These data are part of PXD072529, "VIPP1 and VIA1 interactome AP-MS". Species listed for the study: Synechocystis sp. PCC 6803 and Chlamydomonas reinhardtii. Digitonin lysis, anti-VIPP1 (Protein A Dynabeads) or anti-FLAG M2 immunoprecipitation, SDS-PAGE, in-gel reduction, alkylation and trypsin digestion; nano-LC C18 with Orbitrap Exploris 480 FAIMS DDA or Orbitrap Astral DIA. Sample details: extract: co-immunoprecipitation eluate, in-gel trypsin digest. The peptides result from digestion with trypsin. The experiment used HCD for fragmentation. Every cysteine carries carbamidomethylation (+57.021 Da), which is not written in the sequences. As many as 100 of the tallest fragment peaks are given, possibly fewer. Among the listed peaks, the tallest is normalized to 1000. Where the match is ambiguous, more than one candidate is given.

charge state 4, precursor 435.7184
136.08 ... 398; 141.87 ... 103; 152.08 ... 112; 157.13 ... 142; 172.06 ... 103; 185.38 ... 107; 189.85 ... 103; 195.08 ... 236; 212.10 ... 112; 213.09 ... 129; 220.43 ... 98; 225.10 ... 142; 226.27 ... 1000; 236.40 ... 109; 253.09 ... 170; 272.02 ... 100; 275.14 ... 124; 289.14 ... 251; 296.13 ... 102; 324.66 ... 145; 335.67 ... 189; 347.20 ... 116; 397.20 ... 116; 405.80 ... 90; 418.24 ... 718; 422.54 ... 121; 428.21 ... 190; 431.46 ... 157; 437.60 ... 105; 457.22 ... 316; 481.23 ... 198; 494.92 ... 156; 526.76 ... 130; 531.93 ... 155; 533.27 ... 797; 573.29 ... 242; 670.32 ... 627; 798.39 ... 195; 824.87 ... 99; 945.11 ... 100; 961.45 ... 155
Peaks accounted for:
533.27	y5
418.24	y4
670.32	y6
136.08	Imm-Y
457.22	y12^3+
289.14	b5-H2O^2+
573.29	y10^2+
481.23	y8^2+
798.39	y7
428.21	y11^3+
335.67	y6^2+
253.09	internal HD
431.46	parent-NH3^4+
494.92	y13^3+
961.45	y8
324.66	b6-H2O^2+
225.10	internal SH
526.76	b9-H2O^2+
347.20	y3
296.13	internal SHA
First choice: QELSHALYQHDAATR
Confidence: 0.99
Elemental formula: C74H114N24O25
Calculated monoisotopic mass: 1738.8387 Da
Share of listed intensity explained: 62%
Backbone bonds with an ion: 10 of 14
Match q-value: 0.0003
Protein match: Pre-mRNA-processing factor 19 (CHLRE_02g073650v5, A8I9S6)
Species: Chlamydomonas reinhardtii
Neutral mass: 1738.844 Da